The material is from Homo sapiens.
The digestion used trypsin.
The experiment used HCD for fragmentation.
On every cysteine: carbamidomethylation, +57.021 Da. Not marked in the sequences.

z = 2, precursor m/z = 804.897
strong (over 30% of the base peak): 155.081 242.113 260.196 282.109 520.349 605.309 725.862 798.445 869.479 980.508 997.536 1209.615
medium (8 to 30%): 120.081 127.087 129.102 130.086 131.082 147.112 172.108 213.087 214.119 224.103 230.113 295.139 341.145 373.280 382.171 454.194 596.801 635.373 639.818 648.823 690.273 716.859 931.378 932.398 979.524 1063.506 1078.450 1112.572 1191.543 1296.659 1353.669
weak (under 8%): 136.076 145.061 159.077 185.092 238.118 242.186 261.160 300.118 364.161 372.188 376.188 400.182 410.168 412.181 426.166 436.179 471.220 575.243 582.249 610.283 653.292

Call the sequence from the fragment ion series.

The uncharged mass of the precursor at m/z 804.897 (2+) is 1607.779 Da.

y ions, from the C-terminus, starting at water plus a proton (19.018):
y1 147.112: +128.094 = K
y2 260.196: +113.084 = L/I
y3 373.280: +113.084 = L/I
y4 520.349: +147.069 = F
y5 635.373: +115.024 = D
y6 798.445: +163.072 = Y
y7 869.479: +71.034 = A
y8 997.536: +128.057 = Q
y9 1112.572: +115.036 = D
y10 1209.615: +97.043 = P
y11 1296.659: +87.044 = S
y12 1353.669: +57.010 = G
Whole peptide (MH+) minus the last y ion: 255.12 = residues left unassigned

b fragments, read from the N-terminus, starting with one proton (1.007):
b2 159.077: +158.070 = a gap that may be A + S, or G + T (this step gives no order)
b 400.182: +241.105 = residues left unassigned

Joining the ladders at b 159.077 and y 1353.669: 97.05 = P

Reading, N- to C-terminus: [158.070 Da]PGSPDQAYDFLLK (unresolved stretches are given as masses). Leu and Ile weigh the same, so both are written L.

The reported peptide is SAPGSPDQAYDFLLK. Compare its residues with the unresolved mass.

158.070 Da is SA, whose residues add up to 158.069.
Calculated mass 1607.783 Da; observed 1607.779 Da.

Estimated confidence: near certain, 99%
What each peak is: 120.081 imm(F) | 127.087 int(PG-CO) | 129.102 y1-H2O | 130.086 y1-NH3 | 131.082 a2 | 136.076 imm(Y) | 145.061 int(GS) | 147.112 y1 | 155.081 int(PG) | 159.077 b2 | 185.092 int(SP) | 213.087 int(PD) | 224.103 int(PGS-H2O) | 238.118 b3-H2O | 242.113 int(PGS) | 242.186 y2-H2O | 260.196 y2 | 261.160 int(FL) | 282.109 int(SPD-H2O) | 295.139 b4-H2O | 300.118 int(SPD) | 341.145 int(PDQ) | 372.188 a5 | 373.280 y3 | 376.188 int(DFL) | 382.171 b5-H2O | 400.182 b5 | 412.181 int(PDQA) | 426.166 int(YDF) | 454.194 int(PGSPD) | 520.349 y4 | 575.243 int(PDQAY) | 582.249 int(PGSPDQ) | 596.801 y10-NH3++ | 605.309 y10++ | 635.373 y5 | 639.818 y11-H2O++ | 648.823 y11++ | 690.273 int(PDQAYD) | 716.859 y13-H2O++ | 725.862 y13++ | 798.445 y6 | 869.479 y7 | 979.524 y8-H2O | 980.508 y8-NH3 | 997.536 y8 | 1112.572 y9 | 1209.615 y10 | 1296.659 y11 | 1353.669 y12